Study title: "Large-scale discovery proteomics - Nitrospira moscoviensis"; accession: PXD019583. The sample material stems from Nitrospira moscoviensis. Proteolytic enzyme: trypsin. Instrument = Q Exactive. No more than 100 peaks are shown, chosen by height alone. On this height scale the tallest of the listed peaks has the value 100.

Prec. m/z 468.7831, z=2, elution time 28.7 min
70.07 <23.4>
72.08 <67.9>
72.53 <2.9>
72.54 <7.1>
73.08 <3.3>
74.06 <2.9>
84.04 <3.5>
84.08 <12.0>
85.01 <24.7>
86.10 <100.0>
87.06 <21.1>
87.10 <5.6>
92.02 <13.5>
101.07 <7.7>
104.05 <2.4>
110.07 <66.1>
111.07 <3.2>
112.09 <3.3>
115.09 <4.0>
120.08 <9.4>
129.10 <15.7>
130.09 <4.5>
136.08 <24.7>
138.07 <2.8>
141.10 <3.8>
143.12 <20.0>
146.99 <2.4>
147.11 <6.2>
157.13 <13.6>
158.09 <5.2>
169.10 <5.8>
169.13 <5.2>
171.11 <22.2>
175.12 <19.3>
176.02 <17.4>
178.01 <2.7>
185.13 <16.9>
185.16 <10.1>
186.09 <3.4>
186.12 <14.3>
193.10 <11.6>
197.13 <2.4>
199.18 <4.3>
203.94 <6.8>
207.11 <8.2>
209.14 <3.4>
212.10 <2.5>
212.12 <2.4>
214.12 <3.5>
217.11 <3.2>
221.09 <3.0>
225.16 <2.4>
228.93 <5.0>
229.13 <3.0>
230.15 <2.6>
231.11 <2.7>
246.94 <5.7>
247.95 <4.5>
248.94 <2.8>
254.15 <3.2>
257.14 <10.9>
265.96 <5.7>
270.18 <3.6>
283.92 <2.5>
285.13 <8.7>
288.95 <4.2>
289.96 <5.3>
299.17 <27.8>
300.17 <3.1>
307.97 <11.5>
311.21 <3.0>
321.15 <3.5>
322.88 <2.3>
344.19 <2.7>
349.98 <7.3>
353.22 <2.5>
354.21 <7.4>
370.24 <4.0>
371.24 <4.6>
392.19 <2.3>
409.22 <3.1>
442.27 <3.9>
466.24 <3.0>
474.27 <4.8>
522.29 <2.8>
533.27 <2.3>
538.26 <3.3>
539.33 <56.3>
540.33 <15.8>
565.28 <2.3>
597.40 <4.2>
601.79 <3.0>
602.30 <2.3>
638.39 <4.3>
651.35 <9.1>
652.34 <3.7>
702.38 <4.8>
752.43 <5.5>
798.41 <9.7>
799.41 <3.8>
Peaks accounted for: [(175.12, "y1"), (371.24, "y3"), (442.27, "y4"), (539.33, "y5"), (638.39, "y6"), (752.43, "y7"), (185.13, "b2"), (299.17, "b3"), (158.09, "y1-NH3"), (354.21, "y3-NH3"), (157.13, "a2"), (70.07, "immonium P"), (72.08, "immonium V"), (86.10, "immonium L/I"), (87.06, "immonium N"), (112.09, "immonium R-NH3"), (73.08, "immonium V isotope"), (87.10, "immonium L/I isotope"), (300.17, "b3 isotope"), (540.33, "y5 isotope")]
Candidate peptides:
* LANVPAPVR [0.99]
Modifications: none; Share of listed intensity explained: 43%; Bond coverage: 6 of 8; Observed mass: 935.552 Da; Residues whose order the peaks leave open: L1-A2, P7-V8
Probable co-eluting peptide: HFLEAYR (2+), giving b2 285.13, y3 409.22, y4 538.26, y5 651.35, y6 798.41